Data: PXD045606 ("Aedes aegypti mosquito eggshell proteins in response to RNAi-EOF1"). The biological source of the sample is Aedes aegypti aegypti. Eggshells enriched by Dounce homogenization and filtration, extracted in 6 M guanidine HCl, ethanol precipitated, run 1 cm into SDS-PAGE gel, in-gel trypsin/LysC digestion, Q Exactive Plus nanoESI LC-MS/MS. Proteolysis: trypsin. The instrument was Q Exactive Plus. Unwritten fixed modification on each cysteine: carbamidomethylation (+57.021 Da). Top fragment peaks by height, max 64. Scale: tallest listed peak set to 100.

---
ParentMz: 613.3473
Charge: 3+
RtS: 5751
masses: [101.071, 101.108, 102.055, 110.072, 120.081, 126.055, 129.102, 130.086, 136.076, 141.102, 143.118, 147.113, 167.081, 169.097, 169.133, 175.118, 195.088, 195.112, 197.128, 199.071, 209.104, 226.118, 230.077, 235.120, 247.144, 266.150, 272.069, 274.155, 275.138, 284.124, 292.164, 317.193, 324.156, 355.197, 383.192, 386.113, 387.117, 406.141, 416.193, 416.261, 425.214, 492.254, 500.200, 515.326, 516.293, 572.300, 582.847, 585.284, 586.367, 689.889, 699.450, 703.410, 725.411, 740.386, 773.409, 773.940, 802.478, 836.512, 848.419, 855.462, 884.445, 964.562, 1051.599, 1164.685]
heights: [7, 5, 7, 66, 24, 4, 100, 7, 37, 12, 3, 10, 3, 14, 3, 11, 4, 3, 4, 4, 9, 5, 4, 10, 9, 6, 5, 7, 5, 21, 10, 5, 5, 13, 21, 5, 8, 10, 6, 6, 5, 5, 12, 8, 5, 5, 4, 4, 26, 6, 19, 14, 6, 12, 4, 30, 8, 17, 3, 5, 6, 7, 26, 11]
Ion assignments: 101.071 (imm Q) | 101.108 (a1) | 110.072 (imm H) | 136.076 (imm Y) | 141.102 (PA-CO internal) | 169.097 (PA internal) | 175.118 (y1) | 195.112 (b3^2) | 274.155 (b2-H2O) | 275.138 (b2-NH3) | 284.124 (PAD internal) | 292.164 (b2) | 317.193 (y3) | 383.192 (PADV internal) | 416.261 (y4) | 515.326 (y5) | 516.293 (y15^3) | 582.847 (y11^2) | 586.367 (y6) | 689.889 (y13^2) | 699.450 (y7) | 725.411 (y14^2) | 773.940 (y15^2) | 836.512 (y8) | 855.462 (y16^2) | 964.562 (y9) | 1051.599 (y10) | 1164.685 (y11)
Peptide: KYPADVISQHLAVVAAR - firm
PTMs: none | Molecular formula: C83H136N24O23 | Calculated mass: 1837.0210 Da | Explained intensity: 54% | Bonds covered: 14 of 16 | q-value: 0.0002 | Protein's organism: Aedes aegypti | Neutral mass: 1837.020 Da | Residues whose order the peaks leave open: D5-V6